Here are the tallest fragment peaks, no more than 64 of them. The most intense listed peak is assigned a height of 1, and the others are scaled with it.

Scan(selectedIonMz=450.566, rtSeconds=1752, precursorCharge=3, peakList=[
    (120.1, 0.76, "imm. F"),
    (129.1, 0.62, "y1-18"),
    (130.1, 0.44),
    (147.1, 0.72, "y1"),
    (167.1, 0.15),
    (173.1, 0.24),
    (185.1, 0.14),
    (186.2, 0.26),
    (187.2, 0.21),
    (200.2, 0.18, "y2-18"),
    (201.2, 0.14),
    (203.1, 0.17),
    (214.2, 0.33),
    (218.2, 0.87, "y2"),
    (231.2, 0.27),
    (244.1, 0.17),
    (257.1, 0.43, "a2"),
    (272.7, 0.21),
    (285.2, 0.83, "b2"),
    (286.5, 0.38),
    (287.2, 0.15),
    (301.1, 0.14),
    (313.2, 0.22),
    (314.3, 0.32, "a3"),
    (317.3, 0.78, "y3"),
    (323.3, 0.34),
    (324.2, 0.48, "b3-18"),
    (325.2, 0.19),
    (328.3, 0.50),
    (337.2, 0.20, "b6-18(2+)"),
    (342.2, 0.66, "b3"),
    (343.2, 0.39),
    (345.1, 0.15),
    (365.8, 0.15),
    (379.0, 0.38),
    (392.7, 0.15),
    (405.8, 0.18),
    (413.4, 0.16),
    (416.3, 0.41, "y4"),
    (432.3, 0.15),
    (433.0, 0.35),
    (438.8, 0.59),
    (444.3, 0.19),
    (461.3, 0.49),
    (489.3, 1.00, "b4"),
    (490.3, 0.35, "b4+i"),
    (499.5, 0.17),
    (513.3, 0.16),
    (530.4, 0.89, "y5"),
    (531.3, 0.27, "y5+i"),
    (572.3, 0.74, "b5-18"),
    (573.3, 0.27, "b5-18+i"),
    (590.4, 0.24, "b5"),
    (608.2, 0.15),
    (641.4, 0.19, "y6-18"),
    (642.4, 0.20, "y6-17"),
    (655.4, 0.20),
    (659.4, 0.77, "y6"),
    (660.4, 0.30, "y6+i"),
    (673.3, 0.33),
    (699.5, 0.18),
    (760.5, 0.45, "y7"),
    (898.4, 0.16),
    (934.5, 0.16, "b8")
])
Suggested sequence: HFGFTTENVVAK 99%
Modified residues: none
Calculated mass: 1348.6776 Da
Intensity explained: 58%
Cleavages seen: 10 of 11
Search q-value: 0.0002
From protein: Transketolase (Ccel_3415, B8I1R8)
Position in protein: 644-655
Taxon: Ruminiclostridium cellulolyticum
Measured neutral mass: 1348.676 Da
Order not fixed by the main ion series: H1-F2

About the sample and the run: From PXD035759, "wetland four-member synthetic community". Recorded for this sample: organism: Ruminiclostridium cellulolyticum + Desulfovibrio vulgaris + Methanospirillum hungatei + Methanosaeta concilii; strain: H10 + Hildenborough + JF-1 + GP6; material: cells (quad-culture cell pellet); medium: modified VM medium with 10 g/L cellulose. Protease used: trypsin. Tandem mass spectra were obtained on LTQ Orbitrap Elite by means of HCD fragmentation. MS2 resolution: low (0.5 m/z tolerance).